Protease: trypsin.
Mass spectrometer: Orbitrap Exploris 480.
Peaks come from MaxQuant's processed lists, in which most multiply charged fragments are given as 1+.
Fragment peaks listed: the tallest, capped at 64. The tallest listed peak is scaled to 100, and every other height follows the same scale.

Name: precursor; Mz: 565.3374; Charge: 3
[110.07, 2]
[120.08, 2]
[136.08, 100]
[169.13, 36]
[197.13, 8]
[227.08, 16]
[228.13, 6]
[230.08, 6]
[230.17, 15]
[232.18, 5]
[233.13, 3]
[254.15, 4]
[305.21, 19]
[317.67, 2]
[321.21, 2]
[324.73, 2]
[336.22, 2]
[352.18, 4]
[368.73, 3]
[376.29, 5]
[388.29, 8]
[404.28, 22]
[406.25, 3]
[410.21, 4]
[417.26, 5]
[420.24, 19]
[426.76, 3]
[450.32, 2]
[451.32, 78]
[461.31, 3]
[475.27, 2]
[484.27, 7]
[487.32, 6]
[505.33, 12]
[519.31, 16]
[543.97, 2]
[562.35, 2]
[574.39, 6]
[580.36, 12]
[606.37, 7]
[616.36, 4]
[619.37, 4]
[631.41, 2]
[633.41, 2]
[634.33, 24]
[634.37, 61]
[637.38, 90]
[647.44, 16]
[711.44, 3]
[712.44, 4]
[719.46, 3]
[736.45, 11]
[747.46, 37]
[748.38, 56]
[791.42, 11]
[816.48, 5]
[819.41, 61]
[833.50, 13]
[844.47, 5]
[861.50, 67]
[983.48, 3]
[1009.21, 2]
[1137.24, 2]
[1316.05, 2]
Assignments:
ion	m/z
y1 +K(tmtpro)	451.32
y2 +E	580.36
y3 +G	637.38
y4 +V	736.45
y4++	368.73
y5 +P	833.50
y5++	417.26
b1 +(tmtpro)-V	404.28
b2 +T	505.33
b3 +E	634.37
b4 +L	747.46
b5 +N	861.50
y2-H2O	562.35
y3-H2O	619.37
y5-NH3	816.48
b2-H2O	487.32
b3-H2O	616.36
b5-NH3	844.47
a1	376.29
a3	606.37
a4	719.46
internal-PV-CO	169.13
internal-PV	197.13
internal-LN	228.13
internal-PVG	254.15
whole tag	305.21
Match: (tmtpro)-VTELNPVGEK(tmtpro)
Probability: 99%
Cleavages seen: 9 of 9; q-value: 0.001